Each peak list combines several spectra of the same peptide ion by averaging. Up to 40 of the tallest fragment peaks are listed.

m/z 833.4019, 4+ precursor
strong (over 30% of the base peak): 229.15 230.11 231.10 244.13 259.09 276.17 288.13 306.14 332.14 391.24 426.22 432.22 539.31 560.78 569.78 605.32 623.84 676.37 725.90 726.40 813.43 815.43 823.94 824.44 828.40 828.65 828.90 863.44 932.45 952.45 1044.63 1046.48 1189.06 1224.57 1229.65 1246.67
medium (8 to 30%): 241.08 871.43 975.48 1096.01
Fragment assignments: a(2) at 231.10, b(2)-H2O at 241.08, b(2) at 259.09, VGM internal at 288.13, y(4) at 426.22, b(12)^3 at 432.22, y(5) at 539.31, b(10)-H2O^2 at 560.78, b(10)^2 at 569.78, y(6) at 676.37, precursor-H2O^4 at 828.90, b(7)-H2O at 863.44
Ranked matches:
1) EEFKPIHAGEVGMYVCGITVYDLCHIGHGR (low, 60%)

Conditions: The biological source of the sample is Escherichia coli. Fragmentation by HCD.